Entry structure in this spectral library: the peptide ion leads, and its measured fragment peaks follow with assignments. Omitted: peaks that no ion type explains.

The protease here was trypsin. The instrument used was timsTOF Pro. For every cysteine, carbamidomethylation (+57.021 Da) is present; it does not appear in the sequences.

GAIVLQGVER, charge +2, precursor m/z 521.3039
242.148|5 (b3) / 287.133|2 (y2-NH3) / 299.170|2 (internal-LQG) / 341.215|5 (b4) / 342.683|1 (y6-NH3^2) / 398.238|3 (internal-VLQG)
403.227|1 (y3) / 443.219|3 (y4-NH3) / 460.247|15 (y4) / 512.300|1 (precursor-H2O^2) / 570.295|8 (y5-H2O) / 571.279|11 (y5-NH3)
588.306|29 (y5) / 683.382|3 (y6-H2O) / 684.364|2 (y6-NH3) / 701.390|100 (y6) / 783.435|3 (y7-NH3) / 800.458|51 (y7)
913.540|2 (y8) / 914.548|2 (y8 isotope)
Match probability: 0.99

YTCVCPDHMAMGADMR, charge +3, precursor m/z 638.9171
306.156|28 (y2) / 350.143|10 (internal-PDH) / 361.151|9 (internal-TCV) / 373.115|20 (internal-CPD) / 420.137|9 (internal-CVC) / 492.220|7 (y4)
549.244|37 (y5) / 552.218|13 (internal-PDHMA) / 558.722|7 (y10-H2O^2) / 567.730|13 (y10^2) / 607.253|8 (y11-H2O^2) / 680.276|28 (y6)
687.762|19 (y12-NH3^2) / 696.268|71 (y12^2) / 751.319|54 (y7) / 882.355|63 (y8) / 1019.419|48 (y9) / 1231.497|100 (y11)
1490.594|62 (y13) / 1632.622|24 (y14-H2O) / 1650.622|99 (y14) / 1751.670|67 (y15)
Match probability: 0.99

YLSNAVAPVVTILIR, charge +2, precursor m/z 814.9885
249.157|7 (a2) / 273.117|5 (internal-SNA) / 277.152|5 (b2) / 364.182|4 (b3) / 372.185|3 (internal-SNAV) / 386.199|4 (internal-LSNA)
461.199|5 (b4-NH3) / 478.226|4 (b4) / 521.268|7 (a5) / 531.256|5 (b5-H2O) / 532.236|9 (b5-NH3) / 549.263|19 (b5)
615.415|5 (y5) / 620.335|4 (a6) / 630.321|3 (b6-H2O) / 631.304|6 (b6-NH3) / 648.329|9 (b6) / 702.343|5 (b7-NH3)
714.483|6 (y6) / 719.368|7 (b7) / 805.977|3 (precursor-H2O^2) / 910.602|100 (y8) / 981.640|81 (y9) / 1080.707|39 (y10)
1151.745|9 (y11) / 1352.816|10 (y13)
Match probability: 0.99

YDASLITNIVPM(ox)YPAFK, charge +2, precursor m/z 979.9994
279.095|3 (b2) / 419.155|6 (b4-H2O) / 437.164|6 (b4) / 462.266|17 (y4) / 522.250|8 (a5) / 532.239|7 (b5-H2O)
550.248|21 (b5) / 625.336|5 (y5) / 635.333|9 (a6) / 645.321|6 (b6-H2O) / 663.331|27 (b6) / 746.367|7 (b7-H2O)
764.380|9 (b7) / 805.420|11 (y7-CH4SO) / 860.399|12 (b8-H2O) / 869.416|100 (y7) / 878.418|9 (b8) / 904.491|5 (y8-CH4SO)
968.485|29 (y8) / 971.482|11 (precursor-NH3^2) / 991.503|21 (b9) / 1072.561|3 (b10-H2O) / 1073.547|7 (b10-NH3) / 1081.571|10 (y9)
1090.574|12 (b10) / 1195.614|11 (y10) / 1296.659|21 (y11) / 1409.748|4 (y12) / 1958.985|28 (precursor)
Match probability: 0.99